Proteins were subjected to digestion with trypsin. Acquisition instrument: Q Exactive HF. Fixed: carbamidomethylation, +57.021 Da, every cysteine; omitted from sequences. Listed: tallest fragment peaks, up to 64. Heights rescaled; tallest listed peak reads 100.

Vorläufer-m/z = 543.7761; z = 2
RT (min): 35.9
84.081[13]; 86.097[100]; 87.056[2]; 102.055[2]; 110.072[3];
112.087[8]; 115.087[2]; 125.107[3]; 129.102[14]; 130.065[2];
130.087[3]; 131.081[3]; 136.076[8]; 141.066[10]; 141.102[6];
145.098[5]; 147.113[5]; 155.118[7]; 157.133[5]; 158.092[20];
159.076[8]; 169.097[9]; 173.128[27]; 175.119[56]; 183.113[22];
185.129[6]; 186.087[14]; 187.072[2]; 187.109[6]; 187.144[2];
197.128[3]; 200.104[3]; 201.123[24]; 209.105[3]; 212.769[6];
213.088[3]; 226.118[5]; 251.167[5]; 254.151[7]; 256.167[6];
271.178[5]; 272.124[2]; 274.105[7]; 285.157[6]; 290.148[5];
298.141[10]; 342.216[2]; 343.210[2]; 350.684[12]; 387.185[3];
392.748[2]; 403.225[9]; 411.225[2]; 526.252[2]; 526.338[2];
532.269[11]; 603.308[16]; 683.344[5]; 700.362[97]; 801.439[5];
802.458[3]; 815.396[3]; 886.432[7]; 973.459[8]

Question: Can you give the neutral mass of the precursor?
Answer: It is 1085.538 Da, since (m/z − 1.00728) × 2 gives that value.

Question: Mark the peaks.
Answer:
- imm L/I, 86.10
- y6, 700.36
- y1, 175.12
- y1-NH3, 158.09
- y5, 603.31
- y6 2+, 350.68
- y4, 532.27
- PAE internal, 298.14
- TG-H2O internal, 141.07
- PA internal, 169.10
- y3, 403.23
- TG internal, 159.08
- imm R-NH3, 112.09
- y9, 973.46
- b3-H2O, 254.15
- TGD internal, 274.11
- PA-CO internal, 141.10
- y2, 290.15
- y6-NH3, 683.34
- y7, 815.40
- b4, 387.19
- b2-H2O, 197.13
- DP internal, 213.09
- TG-CO internal, 131.08
- PAEID internal, 526.25
- PAEI internal, 411.23
- a2, 187.14
- imm E, 102.06

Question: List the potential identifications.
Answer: LTGDPAEIDR
Estimated confidence: high, 99%

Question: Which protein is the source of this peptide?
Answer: Tryptophan--tRNA ligase (trpS, A0A1I7NTX0, Hyphomicrobium facile), residues 307 to 316.